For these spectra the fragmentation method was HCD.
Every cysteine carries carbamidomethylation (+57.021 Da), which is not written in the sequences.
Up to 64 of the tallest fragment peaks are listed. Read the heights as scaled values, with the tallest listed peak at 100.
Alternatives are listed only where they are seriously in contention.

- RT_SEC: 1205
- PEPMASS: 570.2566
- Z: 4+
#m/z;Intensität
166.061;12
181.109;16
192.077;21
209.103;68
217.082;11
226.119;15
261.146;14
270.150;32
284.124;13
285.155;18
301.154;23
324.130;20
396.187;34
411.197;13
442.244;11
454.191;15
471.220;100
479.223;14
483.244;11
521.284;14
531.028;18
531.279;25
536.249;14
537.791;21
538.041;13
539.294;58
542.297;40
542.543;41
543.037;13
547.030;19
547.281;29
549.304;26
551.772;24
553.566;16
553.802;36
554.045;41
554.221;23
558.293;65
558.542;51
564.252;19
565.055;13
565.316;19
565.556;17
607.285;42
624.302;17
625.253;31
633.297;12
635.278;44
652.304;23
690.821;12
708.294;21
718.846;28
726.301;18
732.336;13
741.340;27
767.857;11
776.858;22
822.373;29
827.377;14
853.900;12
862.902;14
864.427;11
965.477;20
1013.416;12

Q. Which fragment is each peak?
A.
442.244	y4
539.294	y5 +P
270.150	y5++
226.119	y6+++ +H
864.427	y8 +TS
965.477	y9 +T
483.244	y9++
551.772	y10++ +H
633.297	y11++ +Y
690.821	y12++ +D
741.340	y13++ +T
776.858	y14++ +A
827.377	y15++ +T
862.902	y16++ +A
652.304	y18+++ +TE
209.103	b2 +AH
324.130	b3 +D
554.221	b5 +TE
625.253	b6 +A
726.301	b7 +T
1013.416	b10 +ATD
521.284	y5-H2O
261.146	y5-H2O++
624.302	y11-H2O++
732.336	y13-H2O++
767.857	y14-H2O++
853.900	y16-H2O++
708.294	b7-H2O
181.109	a2

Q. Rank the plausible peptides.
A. AHDTEATATDYHTTSHPGTHK
Reliability: very strong, 99%

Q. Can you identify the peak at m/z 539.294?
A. The signal at m/z 539.294 is annotated y5: the last 5 residues (PGTHK), charge 1+.